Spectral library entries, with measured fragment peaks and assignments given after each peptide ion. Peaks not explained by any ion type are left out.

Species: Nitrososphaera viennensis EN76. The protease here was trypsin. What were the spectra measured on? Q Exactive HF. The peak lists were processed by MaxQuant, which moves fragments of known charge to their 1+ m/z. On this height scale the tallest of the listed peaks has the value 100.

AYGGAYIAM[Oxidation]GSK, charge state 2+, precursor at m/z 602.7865
84.08	7	imm. K-NH3
86.10	16	imm. L/I
129.10	12	y1-H2O
136.08	82	imm. Y
147.11	6	y1
207.11	100	a2
221.09	4	int(YG)
235.11	25	b2
278.11	4	int(YGG)
291.17	5	y3
292.13	8	b3
321.16	5	a4
349.15	10	b4
392.19	4	a5
420.19	5	b5
438.20	9	y4
445.24	8	y5-CH4SO
509.24	23	y5
558.32	7	y6-CH4SO
622.32	12	y6
721.39	14	y7-CH4SO
785.39	28	y7
849.44	4	y9-CH4SO
856.42	4	y8
906.47	49	y10-CH4SO
913.44	10	y9
970.47	48	y10
Match confidence: firm

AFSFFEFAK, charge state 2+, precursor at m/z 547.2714
84.08	2	imm. K-NH3
120.08	100	imm. F
129.10	5	y1-H2O
130.09	3	y1-NH3
147.11	10	y1
191.12	79	a2
200.14	2	y2-H2O
207.11	12	int(FS-CO)
217.10	2	int(FS-H2O)
218.15	9	y2
219.11	24	b2
235.11	9	int(FS)
249.12	2	int(FE-CO)
267.15	1	int(FF-CO)
277.12	10	int(FE)
288.13	5	b3-H2O
295.14	3	int(FF)
306.14	3	b3
364.17	2	int(FSF-H2O)
365.22	17	y3
382.18	6	int(FSF)
424.19	9	int(FFE)
494.26	9	y4
495.22	2	int(FEFA)
511.22	9	int(SFFE)
511.76	2	y8 2+
571.25	2	int(FFEF)
641.33	22	y5
788.40	14	y6
875.43	48	y7
Match confidence: firm